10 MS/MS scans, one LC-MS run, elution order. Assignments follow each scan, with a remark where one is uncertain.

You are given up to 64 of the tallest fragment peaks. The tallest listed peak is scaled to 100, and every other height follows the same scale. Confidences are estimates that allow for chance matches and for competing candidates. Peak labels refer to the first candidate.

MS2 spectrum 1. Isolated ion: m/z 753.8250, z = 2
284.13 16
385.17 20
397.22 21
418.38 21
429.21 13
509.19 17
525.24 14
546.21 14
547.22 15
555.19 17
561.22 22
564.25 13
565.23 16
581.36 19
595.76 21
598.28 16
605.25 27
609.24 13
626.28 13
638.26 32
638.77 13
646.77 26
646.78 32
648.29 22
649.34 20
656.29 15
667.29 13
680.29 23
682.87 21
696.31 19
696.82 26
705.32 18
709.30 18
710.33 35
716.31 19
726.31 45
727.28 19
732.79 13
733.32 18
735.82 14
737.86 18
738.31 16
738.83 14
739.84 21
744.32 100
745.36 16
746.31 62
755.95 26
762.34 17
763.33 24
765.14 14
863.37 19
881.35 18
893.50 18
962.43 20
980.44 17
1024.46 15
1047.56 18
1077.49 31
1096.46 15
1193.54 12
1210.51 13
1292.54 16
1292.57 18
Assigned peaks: b5-H2O = 509.19 | y4-NH3 = 564.25 | a6 = 598.28 | b6 = 626.28 | y10 2+ = 646.78 | y11 2+ = 696.31 | y5-H2O = 726.31 | y5 = 744.32 | b7-NH3 = 746.31 | b7 = 763.33 | y6-H2O = 863.37 | y7 = 980.44 | y8 = 1077.49 | y10 = 1292.57
Call: DVTNN[-17.0265]VHYENYR
P(correct): 0.45
Runners-up: DVTN[-17.0265]NVHYENYR, 0.10; anything else, 0.45
Precursor neutral mass: 1505.635 Da

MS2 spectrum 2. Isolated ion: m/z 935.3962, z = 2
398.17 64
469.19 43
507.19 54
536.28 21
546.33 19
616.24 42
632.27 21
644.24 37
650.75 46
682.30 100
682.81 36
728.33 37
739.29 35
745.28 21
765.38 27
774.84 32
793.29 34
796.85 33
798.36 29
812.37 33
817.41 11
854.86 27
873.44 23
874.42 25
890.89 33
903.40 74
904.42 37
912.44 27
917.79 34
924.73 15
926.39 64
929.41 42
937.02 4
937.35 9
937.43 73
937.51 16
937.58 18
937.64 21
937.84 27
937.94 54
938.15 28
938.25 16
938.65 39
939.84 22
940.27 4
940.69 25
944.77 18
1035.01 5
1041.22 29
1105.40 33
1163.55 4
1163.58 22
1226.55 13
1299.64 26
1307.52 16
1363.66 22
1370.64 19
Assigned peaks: b5 = 507.19 | y4 = 536.28 | a6 = 616.24 | b6 = 644.24 | y13 2+ = 682.30 | b7 = 745.28 | y7 = 765.38 | precursor-CH4SO 2+ = 903.40 | precursor-H2O 2+ = 926.39 | y9 = 937.43 | b11 = 1105.40 | y12 = 1226.55 | y14-CH4SO = 1370.64
Call: SC[+57.0215]TSAHTSTGDGTAM[+15.9949]ITR
P(correct): 0.80
Runners-up: anything else, 0.20
Precursor neutral mass: 1868.778 Da

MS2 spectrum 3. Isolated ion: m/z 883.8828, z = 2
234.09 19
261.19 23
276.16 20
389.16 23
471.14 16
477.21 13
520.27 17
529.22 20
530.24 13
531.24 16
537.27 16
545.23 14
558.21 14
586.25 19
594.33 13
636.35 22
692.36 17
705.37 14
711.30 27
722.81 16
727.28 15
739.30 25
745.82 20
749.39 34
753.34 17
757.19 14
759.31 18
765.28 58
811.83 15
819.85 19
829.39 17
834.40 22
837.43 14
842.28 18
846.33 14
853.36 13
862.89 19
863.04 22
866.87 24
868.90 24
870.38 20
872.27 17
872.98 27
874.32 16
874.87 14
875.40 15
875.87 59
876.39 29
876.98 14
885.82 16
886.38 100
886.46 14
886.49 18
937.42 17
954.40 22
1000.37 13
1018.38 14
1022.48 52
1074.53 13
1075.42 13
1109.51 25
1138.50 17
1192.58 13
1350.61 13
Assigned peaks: a2 = 234.09 | y2 = 276.16 | y6 = 692.36 | b7-H2O = 727.28 | y7 = 749.39 | y15 2+ = 753.34 | b8 = 846.33 | precursor-H2O 2+ = 874.87 | precursor-NH3 2+ = 875.40 | b10-H2O = 1000.37 | b10 = 1018.38 | y10 = 1022.48 | b11 = 1075.42 | y11 = 1109.51 | y12-H2O = 1192.58
Call: C[+57.0215]TSAHTSTGDGTAMITR
P(correct): 0.50
Runners-up: anything else, 0.50
Precursor neutral mass: 1765.751 Da

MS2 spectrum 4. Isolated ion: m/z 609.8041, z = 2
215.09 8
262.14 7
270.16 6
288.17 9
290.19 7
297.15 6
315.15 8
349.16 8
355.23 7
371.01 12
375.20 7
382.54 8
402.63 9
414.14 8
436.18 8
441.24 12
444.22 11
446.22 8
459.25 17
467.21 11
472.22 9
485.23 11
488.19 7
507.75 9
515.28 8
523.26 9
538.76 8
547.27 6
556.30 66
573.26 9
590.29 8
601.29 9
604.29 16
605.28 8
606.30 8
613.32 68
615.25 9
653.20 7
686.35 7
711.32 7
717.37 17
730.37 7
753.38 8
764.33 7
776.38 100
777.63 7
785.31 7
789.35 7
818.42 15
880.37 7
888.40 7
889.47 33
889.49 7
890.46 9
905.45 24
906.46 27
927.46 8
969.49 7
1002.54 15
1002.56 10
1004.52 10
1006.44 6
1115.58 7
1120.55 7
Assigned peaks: y2 = 262.14 | y8-H2O 2+ = 444.22 | precursor-NH3 2+ = 601.29 | y5 = 604.29 | y6 = 717.37 | y7 = 818.42 | y8 = 905.45 | y8 isotope = 906.46 | y9 = 1004.52
Call: VDVSTLNVEDK
P(correct): 0.90
Mass error: -16.6 ppm; Matched intensity: 17%; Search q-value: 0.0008; Precursor neutral mass: 1217.594 Da

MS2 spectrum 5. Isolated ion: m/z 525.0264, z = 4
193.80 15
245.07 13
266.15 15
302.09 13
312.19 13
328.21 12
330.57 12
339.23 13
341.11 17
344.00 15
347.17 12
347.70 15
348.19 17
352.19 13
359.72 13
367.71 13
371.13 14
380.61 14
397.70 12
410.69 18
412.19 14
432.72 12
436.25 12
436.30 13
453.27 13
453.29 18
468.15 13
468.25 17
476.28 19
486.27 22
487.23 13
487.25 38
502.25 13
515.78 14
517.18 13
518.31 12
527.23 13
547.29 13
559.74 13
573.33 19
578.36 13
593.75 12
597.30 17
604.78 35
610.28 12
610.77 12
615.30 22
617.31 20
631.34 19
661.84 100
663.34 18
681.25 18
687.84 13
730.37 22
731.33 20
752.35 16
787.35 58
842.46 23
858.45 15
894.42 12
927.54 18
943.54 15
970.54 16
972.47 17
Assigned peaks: b4-NH3 = 436.25 | b8-NH3 2+ = 453.27 | y4-H2O = 468.25 | y4 = 486.27 | y5-H2O = 597.30 | y5 = 615.30 | y7 = 787.35
Call: NLKPIKPMQFLGDEET[-18.0106]VR
P(correct): 0.25
Runners-up: NLKPIKPMQFLGDEE[-18.0106]TVR, 0.10; anything else, 0.65
Precursor neutral mass: 2096.076 Da

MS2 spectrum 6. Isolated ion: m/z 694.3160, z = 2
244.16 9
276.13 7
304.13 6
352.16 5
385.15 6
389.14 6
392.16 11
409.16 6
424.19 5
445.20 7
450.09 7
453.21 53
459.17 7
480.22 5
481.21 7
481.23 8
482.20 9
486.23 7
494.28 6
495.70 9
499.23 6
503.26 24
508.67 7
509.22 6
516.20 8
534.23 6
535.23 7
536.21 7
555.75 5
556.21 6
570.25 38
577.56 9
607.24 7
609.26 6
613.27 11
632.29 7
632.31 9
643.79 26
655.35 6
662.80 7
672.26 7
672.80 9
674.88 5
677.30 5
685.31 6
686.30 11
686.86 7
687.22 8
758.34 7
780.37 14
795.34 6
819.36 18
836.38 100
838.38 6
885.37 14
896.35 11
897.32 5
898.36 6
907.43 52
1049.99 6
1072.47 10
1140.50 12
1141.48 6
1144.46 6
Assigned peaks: y2 = 244.16 | y8-H2O 2+ = 445.20 | a4 = 453.21 | b4 = 481.21 | y4-NH3 = 486.23 | y4 = 503.26 | b5-H2O = 534.23 | int. FEMQ = 536.21 | y10 2+ = 570.25 | b6 = 609.26 | y5 = 632.31 | y11 2+ = 643.79 | precursor-H2O 2+ = 685.31 | y7-NH3 = 819.36 | y7 = 836.38 | b8 = 885.37 | y8 = 907.43 | b10 = 1144.46
Call: TFS[-18.0106]YAGFEMQPK
P(correct): 0.80
Runners-up: T[-18.0106]FSYAGFEMQPK, 0.05; anything else, 0.15
Precursor neutral mass: 1386.617 Da

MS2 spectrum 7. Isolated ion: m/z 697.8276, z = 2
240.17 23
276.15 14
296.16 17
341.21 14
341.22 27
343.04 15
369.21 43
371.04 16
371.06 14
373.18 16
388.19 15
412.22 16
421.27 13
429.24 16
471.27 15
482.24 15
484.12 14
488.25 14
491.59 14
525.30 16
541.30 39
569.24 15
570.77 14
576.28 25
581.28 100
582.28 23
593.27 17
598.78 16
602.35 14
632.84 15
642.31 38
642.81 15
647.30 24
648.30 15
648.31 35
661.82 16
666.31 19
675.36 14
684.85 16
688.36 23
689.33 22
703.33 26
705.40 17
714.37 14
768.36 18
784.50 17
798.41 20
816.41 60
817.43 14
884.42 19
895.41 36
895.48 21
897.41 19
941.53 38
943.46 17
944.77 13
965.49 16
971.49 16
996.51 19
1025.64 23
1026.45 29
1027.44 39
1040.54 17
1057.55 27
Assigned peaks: y2 = 276.15 | a4 = 341.22 | b4 = 369.21 | b5-H2O = 482.24 | y10 2+ = 598.78 | y11 2+ = 647.30 | precursor-NH3 2+ = 689.33 | y7 = 895.41 | y8 = 1026.45
Call: TPGIMQFTNEEK
P(correct): 0.55
Runners-up: anything else, 0.45
Precursor neutral mass: 1393.641 Da

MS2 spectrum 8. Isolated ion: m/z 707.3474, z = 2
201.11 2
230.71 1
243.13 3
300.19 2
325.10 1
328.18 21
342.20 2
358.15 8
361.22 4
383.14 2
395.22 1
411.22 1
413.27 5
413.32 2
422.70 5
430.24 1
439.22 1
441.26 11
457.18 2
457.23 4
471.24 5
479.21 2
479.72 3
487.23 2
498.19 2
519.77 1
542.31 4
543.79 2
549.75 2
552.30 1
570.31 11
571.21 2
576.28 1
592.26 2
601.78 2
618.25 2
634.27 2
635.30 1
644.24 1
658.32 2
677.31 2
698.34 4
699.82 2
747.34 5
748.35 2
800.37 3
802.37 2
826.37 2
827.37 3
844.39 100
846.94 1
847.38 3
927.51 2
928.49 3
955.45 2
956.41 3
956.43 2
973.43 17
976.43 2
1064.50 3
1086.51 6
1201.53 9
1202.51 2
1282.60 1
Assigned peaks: int. LE = 243.13 | a3 = 300.19 | b3 = 328.18 | y3 = 361.22 | a4 = 413.27 | y8 2+ = 422.70 | b4 = 441.26 | int. VDLE = 457.23 | y9 2+ = 487.23 | b5-H2O = 552.30 | b5 = 570.31 | int. PGT[-18.0106]MDS = 571.21 | y11-H2O 2+ = 592.26 | precursor-H2O 2+ = 698.34 | y7 = 747.34 | y8-H2O = 826.37 | y8-NH3 = 827.37 | y8 = 844.39 | y9-H2O = 955.45 | y9-NH3 = 956.41 | y9 = 973.43 | y10 = 1086.51 | y11 = 1201.53 | y12-H2O = 1282.60
Call: LVDLEPGT[-18.0106]MDSVR
P(correct): 0.50
Runners-up: LVDLEPGTMD[-18.0106]SVR, 0.35; anything else, 0.15
Precursor neutral mass: 1412.680 Da

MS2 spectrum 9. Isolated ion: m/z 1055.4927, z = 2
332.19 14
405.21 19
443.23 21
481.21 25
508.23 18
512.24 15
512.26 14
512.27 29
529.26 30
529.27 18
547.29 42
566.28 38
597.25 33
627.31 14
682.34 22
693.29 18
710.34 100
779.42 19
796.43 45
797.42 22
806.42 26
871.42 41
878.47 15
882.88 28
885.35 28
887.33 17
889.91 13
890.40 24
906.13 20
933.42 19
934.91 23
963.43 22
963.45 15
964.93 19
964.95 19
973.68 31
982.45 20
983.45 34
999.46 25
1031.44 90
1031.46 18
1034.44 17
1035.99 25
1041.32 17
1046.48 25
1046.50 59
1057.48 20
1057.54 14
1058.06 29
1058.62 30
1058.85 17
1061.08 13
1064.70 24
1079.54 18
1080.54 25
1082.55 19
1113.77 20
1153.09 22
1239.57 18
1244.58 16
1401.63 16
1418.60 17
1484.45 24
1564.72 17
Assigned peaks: int. QYL = 405.21 | y4 = 512.27 | b5-H2O = 529.27 | b5 = 547.29 | y5 = 627.31 | b6 = 710.34 | b7-NH3 = 806.42 | y7 = 871.42 | y14 2+ = 889.91 | y14 2+ isotope = 890.40 | y15 2+ = 963.45 | b16 2+ = 982.45 | y8 = 1031.46 | precursor-H2O 2+ = 1046.50 | b9 = 1079.54 | b10 = 1239.57
Call: IAFSQYLQQC[+57.0215]PFDEHVK
P(correct): 0.99
Mass error: -13.3 ppm; Matched intensity: 30%; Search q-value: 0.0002; Precursor neutral mass: 2108.971 Da

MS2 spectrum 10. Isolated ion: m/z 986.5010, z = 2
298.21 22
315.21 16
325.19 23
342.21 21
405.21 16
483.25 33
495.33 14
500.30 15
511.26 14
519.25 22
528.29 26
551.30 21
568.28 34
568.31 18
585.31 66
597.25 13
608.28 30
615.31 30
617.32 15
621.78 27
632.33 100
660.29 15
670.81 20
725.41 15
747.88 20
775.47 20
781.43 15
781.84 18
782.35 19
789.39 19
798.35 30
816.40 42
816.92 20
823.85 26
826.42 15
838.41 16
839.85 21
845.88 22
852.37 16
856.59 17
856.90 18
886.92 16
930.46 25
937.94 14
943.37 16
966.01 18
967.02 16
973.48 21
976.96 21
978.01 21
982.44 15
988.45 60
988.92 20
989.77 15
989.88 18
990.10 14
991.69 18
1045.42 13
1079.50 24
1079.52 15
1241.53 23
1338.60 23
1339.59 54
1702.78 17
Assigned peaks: no ion series assigned
Call: unassigned
Precursor neutral mass: 1970.987 Da

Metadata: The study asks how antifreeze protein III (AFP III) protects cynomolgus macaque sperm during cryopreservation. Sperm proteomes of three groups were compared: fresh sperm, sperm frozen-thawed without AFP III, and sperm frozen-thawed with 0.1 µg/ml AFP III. Experimental condition: organism: Macaca fascicularis; material: sperm. The digest was prepared with trypsin. Acquisition was done on timsTOF Pro.